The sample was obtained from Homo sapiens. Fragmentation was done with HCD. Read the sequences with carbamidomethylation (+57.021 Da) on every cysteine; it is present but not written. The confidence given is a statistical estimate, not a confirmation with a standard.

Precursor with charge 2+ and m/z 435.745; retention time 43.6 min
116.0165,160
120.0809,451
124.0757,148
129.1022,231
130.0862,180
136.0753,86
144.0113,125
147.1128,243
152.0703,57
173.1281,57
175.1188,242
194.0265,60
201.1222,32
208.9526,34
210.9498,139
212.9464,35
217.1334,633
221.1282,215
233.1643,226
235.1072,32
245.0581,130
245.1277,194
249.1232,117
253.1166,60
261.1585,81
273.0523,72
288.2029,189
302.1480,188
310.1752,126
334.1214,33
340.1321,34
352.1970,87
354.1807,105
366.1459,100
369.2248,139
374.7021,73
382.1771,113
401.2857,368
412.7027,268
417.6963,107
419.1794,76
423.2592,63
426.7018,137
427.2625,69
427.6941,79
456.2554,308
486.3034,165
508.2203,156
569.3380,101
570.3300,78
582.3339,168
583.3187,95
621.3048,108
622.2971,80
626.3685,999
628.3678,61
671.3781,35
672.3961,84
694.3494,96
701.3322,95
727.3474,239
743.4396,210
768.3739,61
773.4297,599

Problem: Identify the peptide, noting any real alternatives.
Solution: PFGLSPPR, high

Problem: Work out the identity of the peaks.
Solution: 626.3685: y(6); 217.1334: a(2); 773.4297: y(7); 120.0809: imm F; 456.2554: y(4); 175.1188: y(1); 245.1277: b(2); 302.1480: b(3); 369.2248: y(3); 569.3380: y(5); 352.1970: y(3)-NH3

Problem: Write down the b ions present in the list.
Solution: b2 and b3.